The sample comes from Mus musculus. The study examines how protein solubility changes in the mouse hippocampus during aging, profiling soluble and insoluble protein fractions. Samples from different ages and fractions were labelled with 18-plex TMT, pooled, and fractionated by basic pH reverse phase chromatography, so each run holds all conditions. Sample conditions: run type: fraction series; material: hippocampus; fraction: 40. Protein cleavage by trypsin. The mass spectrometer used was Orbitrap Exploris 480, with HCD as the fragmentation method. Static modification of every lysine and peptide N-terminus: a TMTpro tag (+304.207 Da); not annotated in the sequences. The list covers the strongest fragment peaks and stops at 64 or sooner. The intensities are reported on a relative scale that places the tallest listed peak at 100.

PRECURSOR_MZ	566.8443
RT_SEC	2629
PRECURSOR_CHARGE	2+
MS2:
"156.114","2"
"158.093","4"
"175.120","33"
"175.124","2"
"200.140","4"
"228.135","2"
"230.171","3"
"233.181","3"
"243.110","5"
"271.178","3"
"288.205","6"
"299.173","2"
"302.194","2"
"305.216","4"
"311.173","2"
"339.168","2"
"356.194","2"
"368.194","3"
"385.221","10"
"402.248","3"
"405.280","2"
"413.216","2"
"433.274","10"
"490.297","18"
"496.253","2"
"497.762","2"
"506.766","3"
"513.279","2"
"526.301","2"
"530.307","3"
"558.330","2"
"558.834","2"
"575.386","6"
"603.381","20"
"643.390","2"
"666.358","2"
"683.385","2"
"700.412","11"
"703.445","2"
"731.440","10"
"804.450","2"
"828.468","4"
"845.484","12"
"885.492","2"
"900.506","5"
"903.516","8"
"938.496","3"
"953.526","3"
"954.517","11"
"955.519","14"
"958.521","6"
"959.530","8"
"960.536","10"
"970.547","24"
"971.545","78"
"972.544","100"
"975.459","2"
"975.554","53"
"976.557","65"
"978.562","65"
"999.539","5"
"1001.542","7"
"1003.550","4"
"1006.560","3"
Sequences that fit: {"QGLQNLR": "99%"}
Modifications: only the fixed ones | Monoisotopic mass: 1131.6685 Da | Bonds covered: 6 of 6 | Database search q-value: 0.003 | Source protein: Syntaxin-4 (Stx4, P70452)
Fragment matches: y1 (175.120), b3 (603.381), b2 (490.297), b5 (845.484), y6 (700.412), y3-NH3 (385.221), b4 (731.440), b1 (433.274), a3 (575.386), y2 (288.205), intact tag (305.216), y1-NH3 (158.093), y2-NH3 (271.178), y3 (402.248), y4 (530.307), y6-NH3 (683.385), a4 (703.445), internal GLQ (299.173), p-NH3++ isotope (558.834), y4-NH3 (513.279), a1 (405.280), p-NH3++ (558.330), internal LQN (356.194), internal GLQN (413.216), y5 (643.390)